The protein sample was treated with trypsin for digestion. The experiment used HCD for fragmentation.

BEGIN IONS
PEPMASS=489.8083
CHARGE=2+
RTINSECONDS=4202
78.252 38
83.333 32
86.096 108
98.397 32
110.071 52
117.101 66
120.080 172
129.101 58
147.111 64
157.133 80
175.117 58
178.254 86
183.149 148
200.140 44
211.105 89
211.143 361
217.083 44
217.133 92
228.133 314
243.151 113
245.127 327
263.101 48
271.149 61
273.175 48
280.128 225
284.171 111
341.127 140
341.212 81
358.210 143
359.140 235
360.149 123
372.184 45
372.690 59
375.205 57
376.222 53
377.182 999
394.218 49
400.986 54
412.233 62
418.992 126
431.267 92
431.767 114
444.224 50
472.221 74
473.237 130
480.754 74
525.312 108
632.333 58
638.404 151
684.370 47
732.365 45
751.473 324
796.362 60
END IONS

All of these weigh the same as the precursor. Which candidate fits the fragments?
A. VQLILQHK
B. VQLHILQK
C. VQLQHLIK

Pick A, VQLILQHK.

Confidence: high, 99%
Peak labels:
m/z 147.11: y1+
m/z 284.17: y2+
m/z 412.23: y3+
m/z 525.31: y4+
m/z 638.40: y5+
m/z 751.47: y6+
m/z 228.13: b2+
m/z 341.21: b3+
m/z 129.10: y1-H2O+
m/z 394.22: y3-H2O+
m/z 431.77: y7-NH3++
m/z 211.11: b2-NH3+
m/z 200.14: a2+
m/z 86.10: immonium L/I
m/z 110.07: immonium H